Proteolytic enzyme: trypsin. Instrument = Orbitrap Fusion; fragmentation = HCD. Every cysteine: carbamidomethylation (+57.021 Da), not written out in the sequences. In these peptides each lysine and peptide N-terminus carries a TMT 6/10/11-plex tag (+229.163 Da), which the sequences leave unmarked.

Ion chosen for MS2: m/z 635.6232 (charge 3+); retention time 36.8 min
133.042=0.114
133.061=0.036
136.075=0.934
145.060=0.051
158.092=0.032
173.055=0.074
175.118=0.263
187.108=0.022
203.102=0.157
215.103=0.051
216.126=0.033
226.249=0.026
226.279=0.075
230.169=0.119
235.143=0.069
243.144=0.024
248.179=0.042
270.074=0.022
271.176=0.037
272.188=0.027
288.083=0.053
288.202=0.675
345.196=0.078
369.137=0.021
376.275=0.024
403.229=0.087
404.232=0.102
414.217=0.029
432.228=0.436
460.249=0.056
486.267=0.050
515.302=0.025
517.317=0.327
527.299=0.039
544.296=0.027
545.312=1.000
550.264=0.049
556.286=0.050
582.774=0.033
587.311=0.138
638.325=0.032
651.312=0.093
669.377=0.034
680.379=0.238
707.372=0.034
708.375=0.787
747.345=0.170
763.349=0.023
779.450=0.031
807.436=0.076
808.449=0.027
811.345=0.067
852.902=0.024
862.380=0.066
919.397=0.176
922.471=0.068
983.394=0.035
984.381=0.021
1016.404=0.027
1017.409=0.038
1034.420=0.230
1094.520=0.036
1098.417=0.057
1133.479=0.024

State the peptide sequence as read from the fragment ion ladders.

Neutral mass 1903.848 Da (precursor m/z 635.6232, 3+).

Take water plus a proton (19.018) as the start and read the y series from the C-terminus:
y1 175.118: +156.100 = R
y2 288.202: +113.084 = L/I
y3 403.229: +115.027 = D
y4 550.264: +147.035 = M(+15.99)
y5 651.312: +101.048 = T
y6 811.345: +160.033 = C(+57.02)
y8 983.394: +172.049 = perhaps D + G (order unknown)
y9 1098.417: +115.023 = D
Last y -> MH+ (whole peptide): 806.44 = a gap, left open

b ions: N-terminus first, starting mass one proton (1.007):
b1 345.196: +344.189 = D with the terminal +229.16
b2 432.228: +87.032 = S
b3 545.312: +113.084 = L/I
b4 708.375: +163.063 = Y
b5 807.436: +99.061 = V
b6 922.471: +115.035 = D
b8 1094.520: +172.049 = perhaps D + G (order unknown)

Result: DSLYVD(172.049 Da)CTM[+15.9949]DLR, incomplete where a mass is shown. L stands for leucine or isoleucine, which have the same mass.

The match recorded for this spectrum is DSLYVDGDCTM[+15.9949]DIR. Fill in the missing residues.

The gap of 172.049 is GD, calculated 172.048.
The whole peptide comes to 1903.849 Da, against 1903.848 measured.

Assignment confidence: very high, 99%
Peak identities: 545.312 (b3), 136.075 (imm(Y)), 708.375 (b4), 288.202 (y2), 432.228 (b2), 517.317 (a3), 175.118 (y1), 680.379 (a4), 1034.420 (y9-64), 919.397 (y8-64), 747.345 (y6-64), 587.311 (y5-64), 230.169 (intact tag), 133.042 (imm(C(cam))), 404.232 (a2), 651.312 (y5), 403.229 (y3), 345.196 (b1), 807.436 (b5), 173.055 (internal DG), 922.471 (b6), 811.345 (y6), 1098.417 (y9), 288.083 (internal DGD), 215.103 (internal VD), 145.060 (internal DG-28), 486.267 (y4-64), 550.264 (y4), 527.299 (b3-18), 271.176 (y2-17), 1094.520 (b8), 983.394 (y8), 158.092 (y1-17), 779.450 (a5), 414.217 (b2-18), 1133.479 (y10-64), 187.108 (internal VD-28)